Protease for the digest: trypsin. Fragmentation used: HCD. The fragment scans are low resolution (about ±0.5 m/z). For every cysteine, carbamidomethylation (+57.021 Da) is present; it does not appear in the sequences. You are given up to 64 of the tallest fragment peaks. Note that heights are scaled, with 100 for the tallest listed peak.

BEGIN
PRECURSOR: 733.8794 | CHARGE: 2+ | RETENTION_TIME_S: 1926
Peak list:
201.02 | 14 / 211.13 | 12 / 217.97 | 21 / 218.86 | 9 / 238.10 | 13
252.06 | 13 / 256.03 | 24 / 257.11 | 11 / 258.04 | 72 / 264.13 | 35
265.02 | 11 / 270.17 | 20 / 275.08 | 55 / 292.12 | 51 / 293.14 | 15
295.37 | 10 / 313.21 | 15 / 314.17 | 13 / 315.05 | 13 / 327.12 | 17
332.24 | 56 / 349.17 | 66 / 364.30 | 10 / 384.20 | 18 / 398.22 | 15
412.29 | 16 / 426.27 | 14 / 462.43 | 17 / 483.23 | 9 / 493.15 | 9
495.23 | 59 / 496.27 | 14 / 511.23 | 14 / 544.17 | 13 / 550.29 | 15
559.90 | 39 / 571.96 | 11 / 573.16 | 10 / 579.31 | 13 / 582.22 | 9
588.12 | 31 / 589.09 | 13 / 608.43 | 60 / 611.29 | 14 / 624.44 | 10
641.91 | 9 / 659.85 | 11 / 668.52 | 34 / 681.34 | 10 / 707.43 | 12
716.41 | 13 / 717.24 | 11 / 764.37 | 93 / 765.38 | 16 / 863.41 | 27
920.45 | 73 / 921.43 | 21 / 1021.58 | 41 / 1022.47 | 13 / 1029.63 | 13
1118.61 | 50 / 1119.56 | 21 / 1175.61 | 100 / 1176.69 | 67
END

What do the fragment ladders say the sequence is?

Precursor at m/z 733.8794 and 2+, hence neutral mass 1465.744 Da.

y series, read from the C-terminus, starting from water plus a proton (19.018):
y2 275.08: +256.06 = a gap consistent with K/Q + K/Q
y3 332.24: +57.16 = G
y4 495.23: +162.99 = Y
y5 608.43: +113.20 = L/I
y6 707.43: +99.00 = V
y7 764.37: +56.94 = G
y8 863.41: +99.04 = V
y9 920.45: +57.04 = G
y10 1021.58: +101.13 = T
y11 1118.61: +97.03 = P
y12 1175.61: +57.00 = G
From the final y ion to the whole peptide (MH+): 291.14 = tentatively C(+57.02) + M, or K/Q + Y, order unknown

b fragments, read from the N-terminus, starting with one proton (1.007):
b2 292.12: +291.11 = tentatively C(+57.02) + M, or K/Q + Y, order unknown
b3 349.17: +57.05 = G

Putting the steps together: (291.11 Da)GPTGVGVLYG(256.06 Da). This is not a full sequence. Any L could be I.

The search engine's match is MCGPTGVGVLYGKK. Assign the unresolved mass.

291.11: MC(cam), 291.071 by calculation
256.06: KK, 256.190 by calculation
Its calculated mass is 1465.742 Da, and the precursor gives 1465.744.

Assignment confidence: almost certain, 99%
Peak identities: y2 at 275.08 | y3 at 332.24 | y4 at 495.23 | y5 at 608.43 | y6 at 707.43 | y7 at 764.37 | y8 at 863.41 | y9 at 920.45 | y10 at 1021.58 | y10++ at 511.23 | y11 at 1118.61 | y11++ at 559.90 | y12 at 1175.61 | y12++ at 588.12 | y13++ at 668.52 | b2 at 292.12 | b3 at 349.17 | a2 at 264.13 | y4 isotope at 496.27 | y7 isotope at 765.38 | y9 isotope at 921.43 | y10 isotope at 1022.47 | y11 isotope at 1119.56 | y12 isotope at 1176.69